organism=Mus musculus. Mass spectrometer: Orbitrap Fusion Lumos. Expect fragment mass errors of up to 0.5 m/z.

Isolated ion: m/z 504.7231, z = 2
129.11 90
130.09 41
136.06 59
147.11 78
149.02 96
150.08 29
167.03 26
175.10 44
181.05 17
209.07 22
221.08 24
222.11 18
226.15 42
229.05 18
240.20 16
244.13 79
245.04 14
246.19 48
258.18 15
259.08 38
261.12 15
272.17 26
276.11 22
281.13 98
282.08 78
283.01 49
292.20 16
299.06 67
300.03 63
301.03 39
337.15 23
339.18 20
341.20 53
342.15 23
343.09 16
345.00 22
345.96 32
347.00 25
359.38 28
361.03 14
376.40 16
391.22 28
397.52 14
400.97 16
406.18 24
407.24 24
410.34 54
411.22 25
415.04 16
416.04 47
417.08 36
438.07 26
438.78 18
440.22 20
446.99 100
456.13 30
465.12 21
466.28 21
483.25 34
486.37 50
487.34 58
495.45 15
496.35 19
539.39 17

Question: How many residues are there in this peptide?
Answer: 8 amino acid residues.

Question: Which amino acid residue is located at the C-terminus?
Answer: K (lysine).

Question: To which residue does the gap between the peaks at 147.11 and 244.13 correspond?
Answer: The residue matching the gap of 97.02 is proline (P), residue mass 97.05.

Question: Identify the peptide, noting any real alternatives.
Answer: S[Phospho]NPEEKPK
Estimated confidence: 95%

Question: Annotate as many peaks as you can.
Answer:
129.11	y(1)-H2O
147.11	y(1)
226.15	y(2)-H2O
244.13	y(2)
281.13	b(3)-H3PO4
361.03	b(3)-H2O
456.13	prec-H3PO4^2